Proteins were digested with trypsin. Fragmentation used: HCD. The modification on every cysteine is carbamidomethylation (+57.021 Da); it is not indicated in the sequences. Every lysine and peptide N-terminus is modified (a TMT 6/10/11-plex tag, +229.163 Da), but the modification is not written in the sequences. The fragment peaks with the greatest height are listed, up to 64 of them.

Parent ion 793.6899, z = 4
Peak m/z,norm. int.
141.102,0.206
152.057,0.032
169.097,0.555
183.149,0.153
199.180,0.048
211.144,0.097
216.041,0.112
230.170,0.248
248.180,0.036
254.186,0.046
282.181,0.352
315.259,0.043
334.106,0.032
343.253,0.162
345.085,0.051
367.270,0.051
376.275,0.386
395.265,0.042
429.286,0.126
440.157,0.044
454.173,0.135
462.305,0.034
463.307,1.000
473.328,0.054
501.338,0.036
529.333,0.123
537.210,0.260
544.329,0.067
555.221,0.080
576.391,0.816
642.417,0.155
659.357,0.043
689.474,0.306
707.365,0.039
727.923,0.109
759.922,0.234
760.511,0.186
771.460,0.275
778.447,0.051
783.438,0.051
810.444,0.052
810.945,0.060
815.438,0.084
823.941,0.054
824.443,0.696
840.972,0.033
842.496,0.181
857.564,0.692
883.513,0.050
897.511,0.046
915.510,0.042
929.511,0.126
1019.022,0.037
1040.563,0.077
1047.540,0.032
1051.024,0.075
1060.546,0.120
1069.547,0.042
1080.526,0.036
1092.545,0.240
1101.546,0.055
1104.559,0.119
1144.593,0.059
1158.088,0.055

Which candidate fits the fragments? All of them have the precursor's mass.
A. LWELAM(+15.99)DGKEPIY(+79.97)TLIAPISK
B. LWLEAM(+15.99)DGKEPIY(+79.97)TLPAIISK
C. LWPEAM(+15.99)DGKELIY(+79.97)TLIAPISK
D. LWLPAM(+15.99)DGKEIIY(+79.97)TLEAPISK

B, that is, LWLEAM(+15.99)DGKEPIY(+79.97)TLPAIISK.

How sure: almost certain
Fragment ions: 141.102 (int(PA-CO)), 169.097 (int(PA)), 183.149 (int(PI-CO)), 211.144 (int(PI)), 216.041 (imm. Y(ph)), 230.170 (intact tag), 282.181 (int(LPA)), 315.259 (a1), 334.106 (int(AM(+15.99)D)), 343.253 (b1), 345.085 (int(Y(+79.97)T)), 376.275 (y1), 395.265 (int(LPAI)), 429.286 (y6(2+)), 454.173 (int(PIY(+79.97))), 463.307 (y2), 501.338 (a2), 529.333 (b2), 544.329 (int(GKE)), 555.221 (int(PIY(+79.97)T)), 576.391 (y3), 642.417 (b3), 659.357 (int(DGKE)), 689.474 (y4), 759.922 (b9(2+)), 760.511 (y5), 771.460 (b4), 815.438 (b10-H2O(2+)), 824.443 (b10(2+)), 842.496 (b5), 857.564 (y6), 929.511 (b12(2+)), 1040.563 (b7-CH4SO), 1051.024 (b13(2+)), 1092.545 (b14-H2O(2+)), 1101.546 (b14(2+)), 1104.559 (b7), 1158.088 (b15(2+))